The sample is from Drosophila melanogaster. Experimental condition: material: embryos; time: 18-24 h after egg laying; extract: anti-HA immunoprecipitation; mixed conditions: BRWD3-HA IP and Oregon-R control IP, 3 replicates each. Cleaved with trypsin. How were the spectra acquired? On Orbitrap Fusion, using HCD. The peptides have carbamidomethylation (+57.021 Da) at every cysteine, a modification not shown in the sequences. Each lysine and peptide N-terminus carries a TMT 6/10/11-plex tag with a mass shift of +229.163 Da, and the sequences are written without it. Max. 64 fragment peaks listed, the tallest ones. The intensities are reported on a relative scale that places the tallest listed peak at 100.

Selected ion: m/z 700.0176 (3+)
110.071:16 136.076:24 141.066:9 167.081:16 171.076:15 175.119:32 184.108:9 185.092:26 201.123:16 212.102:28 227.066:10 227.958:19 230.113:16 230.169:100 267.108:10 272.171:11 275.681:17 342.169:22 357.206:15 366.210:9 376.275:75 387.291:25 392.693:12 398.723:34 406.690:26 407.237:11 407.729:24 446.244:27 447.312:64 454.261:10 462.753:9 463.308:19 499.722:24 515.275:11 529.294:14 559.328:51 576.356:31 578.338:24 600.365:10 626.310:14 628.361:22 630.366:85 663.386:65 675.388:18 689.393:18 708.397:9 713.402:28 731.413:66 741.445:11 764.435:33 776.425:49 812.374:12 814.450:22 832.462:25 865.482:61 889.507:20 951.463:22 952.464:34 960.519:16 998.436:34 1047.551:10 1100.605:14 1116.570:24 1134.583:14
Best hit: SHGDGEADPNISGSLAVSR (secure)
Mods: only the fixed ones | Precursor mass error: +1.0 ppm | Matched intensity: 24% | Protein's organism: Drosophila melanogaster | Observed mass: 2097.031 Da | Residues the ladder does not order: S1-H2, G3-D4, A7-D8, P9-N10, G13-S18
What each peak is:
110.071 16 immonium H
136.076 24 unknown
141.066 9 unknown
167.081 16 unknown
171.076 15 unknown
175.119 32 y1+
184.108 9 unknown
185.092 26 unknown
201.123 16 unknown
212.102 28 unknown
227.066 10 unknown
227.958 19 unknown
230.113 16 unknown
230.169 100 cleaved tag
267.108 10 unknown
272.171 11 unknown
275.681 17 unknown
342.169 22 b5++
357.206 15 unknown
366.210 9 unknown
376.275 75 unknown
387.291 25 unknown
392.693 12 unknown
398.723 34 unknown
406.690 26 b6++
407.237 11 unknown
407.729 24 unknown
446.244 27 unknown
447.312 64 unknown
454.261 10 b2+
462.753 9 unknown
463.308 19 unknown
499.722 24 b8++
515.275 11 unknown
529.294 14 unknown
559.328 51 unknown
576.356 31 unknown
578.338 24 unknown
600.365 10 unknown
626.310 14 b4+
628.361 22 unknown
630.366 85 unknown
663.386 65 unknown
675.388 18 unknown
689.393 18 y7+
708.397 9 unknown
713.402 28 unknown
731.413 66 unknown
741.445 11 unknown
764.435 33 unknown
776.425 49 y8+
812.374 12 b6+
814.450 22 unknown
832.462 25 unknown
865.482 61 unknown
889.507 20 y9+
951.463 22 unknown
952.464 34 unknown
960.519 16 unknown
998.436 34 b8+
1047.551 10 unknown
1100.605 14 y11+
1116.570 24 unknown
1134.583 14 unknown